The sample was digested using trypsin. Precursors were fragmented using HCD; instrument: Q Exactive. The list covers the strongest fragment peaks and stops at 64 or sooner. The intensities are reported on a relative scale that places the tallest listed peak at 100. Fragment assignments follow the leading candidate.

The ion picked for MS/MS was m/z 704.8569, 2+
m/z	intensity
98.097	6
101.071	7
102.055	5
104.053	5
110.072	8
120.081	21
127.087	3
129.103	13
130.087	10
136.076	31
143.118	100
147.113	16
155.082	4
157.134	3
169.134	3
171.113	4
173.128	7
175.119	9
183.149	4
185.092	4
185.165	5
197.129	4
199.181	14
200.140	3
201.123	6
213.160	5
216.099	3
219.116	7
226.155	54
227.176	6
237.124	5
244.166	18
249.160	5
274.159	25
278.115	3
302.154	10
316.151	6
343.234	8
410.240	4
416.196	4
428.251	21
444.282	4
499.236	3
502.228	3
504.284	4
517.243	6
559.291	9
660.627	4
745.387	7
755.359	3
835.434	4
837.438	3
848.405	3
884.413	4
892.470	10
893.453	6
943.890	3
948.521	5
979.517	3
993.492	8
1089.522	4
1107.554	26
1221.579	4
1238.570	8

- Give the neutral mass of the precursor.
  The value is 1407.699 Da, the product of (m/z − 1.00728) and 2.

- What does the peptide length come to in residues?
  Length: 12 residues.

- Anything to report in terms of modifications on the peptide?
  Yes. What should be reported: carbamidomethylation on the N-terminus.

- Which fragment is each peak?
  147.11  y1 +K
244.17  y2 +P
428.25  y4 +PS
559.29  y5 +M
745.39  y7 +SV
892.47  y8 +F
1107.55  y10 +NT
171.11  b1 +(cam)-I
302.15  b2 +M
416.20  b3 +N
517.24  b4 +T
129.10  y1-H2O
130.09  y1-NH3
226.16  y2-H2O
410.24  y4-H2O
1221.58  y11-NH3
499.24  b4-H2O
143.12  a1
274.16  a2
185.09  int. PS
216.10  int. NT
104.05  imm. M
120.08  imm. F

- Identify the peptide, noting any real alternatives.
  - (cam)-IMNTFSVMPSPK	85%